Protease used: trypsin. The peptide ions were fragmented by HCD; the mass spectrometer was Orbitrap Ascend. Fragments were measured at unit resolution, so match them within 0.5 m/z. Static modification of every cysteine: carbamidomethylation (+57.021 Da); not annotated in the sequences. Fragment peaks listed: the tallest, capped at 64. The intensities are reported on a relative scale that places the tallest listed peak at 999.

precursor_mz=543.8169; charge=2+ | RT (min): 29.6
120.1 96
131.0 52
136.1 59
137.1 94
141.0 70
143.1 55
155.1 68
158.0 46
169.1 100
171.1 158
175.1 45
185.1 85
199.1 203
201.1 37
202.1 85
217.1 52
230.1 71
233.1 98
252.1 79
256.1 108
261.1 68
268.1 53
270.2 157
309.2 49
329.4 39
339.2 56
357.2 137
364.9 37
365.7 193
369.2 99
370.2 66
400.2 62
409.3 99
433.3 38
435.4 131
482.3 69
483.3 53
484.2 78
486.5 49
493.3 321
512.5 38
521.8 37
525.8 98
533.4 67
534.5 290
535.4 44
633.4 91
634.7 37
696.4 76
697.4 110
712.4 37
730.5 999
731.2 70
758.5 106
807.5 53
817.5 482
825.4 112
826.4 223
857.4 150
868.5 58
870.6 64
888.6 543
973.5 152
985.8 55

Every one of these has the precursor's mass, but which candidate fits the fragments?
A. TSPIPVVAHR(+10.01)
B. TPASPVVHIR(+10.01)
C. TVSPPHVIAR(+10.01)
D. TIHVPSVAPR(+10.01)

B, peptide TPASPVVHIR(+10.01).

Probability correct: 99%
What each peak is:
mz,ion
171.1,a2
185.1,y1
199.1,b2
252.1,b3-H2O
270.2,b3
329.4,a4
339.2,b4-H2O
357.2,b4
409.3,y7++
435.4,y3
493.3,y9++
534.5,y4
633.4,y5
730.5,y6
817.5,y7
870.6,y8-H2O
888.6,y8